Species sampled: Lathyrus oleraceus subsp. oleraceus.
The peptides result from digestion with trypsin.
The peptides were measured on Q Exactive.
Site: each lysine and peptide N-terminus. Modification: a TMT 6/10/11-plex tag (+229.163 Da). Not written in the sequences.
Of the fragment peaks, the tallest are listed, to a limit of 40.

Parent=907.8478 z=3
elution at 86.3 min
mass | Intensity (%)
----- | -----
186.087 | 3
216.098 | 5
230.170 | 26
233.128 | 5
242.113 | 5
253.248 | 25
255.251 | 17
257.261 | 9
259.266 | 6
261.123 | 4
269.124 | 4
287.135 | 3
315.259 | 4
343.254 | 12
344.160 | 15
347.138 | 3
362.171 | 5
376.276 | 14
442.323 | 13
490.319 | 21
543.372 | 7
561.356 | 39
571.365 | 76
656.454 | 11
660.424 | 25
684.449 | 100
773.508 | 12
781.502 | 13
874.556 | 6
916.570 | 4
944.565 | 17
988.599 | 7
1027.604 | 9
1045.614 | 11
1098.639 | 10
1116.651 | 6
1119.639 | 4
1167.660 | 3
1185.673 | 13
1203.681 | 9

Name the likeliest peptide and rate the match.
LVEIPYTASLGQTMNTLVANK (0.99)

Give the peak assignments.
684.449 b4, 571.365 b3, 561.356 y3, 230.170 cleaved tag, 660.424 y4, 490.319 y2, 944.565 b6, 344.160 PYT-18 internal, 376.276 y1, 1185.673 b9-18, 442.323 b2, 781.502 b5, 773.508 y5, 343.254 b1, 1045.614 b7, 656.454 a4, 1098.639 b8-18, 1203.681 b9, 1027.604 b7-18, 988.599 y7, 543.372 a3, 874.556 y6, 1116.651 b8, 362.171 PYT internal, 233.128 PY-28 internal, 216.098 NT internal, 315.259 a1, 261.123 PY internal, 1119.639 y8, 916.570 a6, 269.124 GQT-18 internal, 347.138 TMN internal, 287.135 GQT internal, 186.087 GQ internal

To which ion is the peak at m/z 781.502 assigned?
For m/z 781.502, the assignment is b5: the first 5 residues (LVEIP), charge 1+.

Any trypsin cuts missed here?
Missed sites: 0.

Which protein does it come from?
CBS domain-containing protein (KIW84_058323, A0A9D4X4N2, Pisum sativum), residues 37 to 57.

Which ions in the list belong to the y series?
y1, y2, y3, y4, y5, y6, y7 and y8.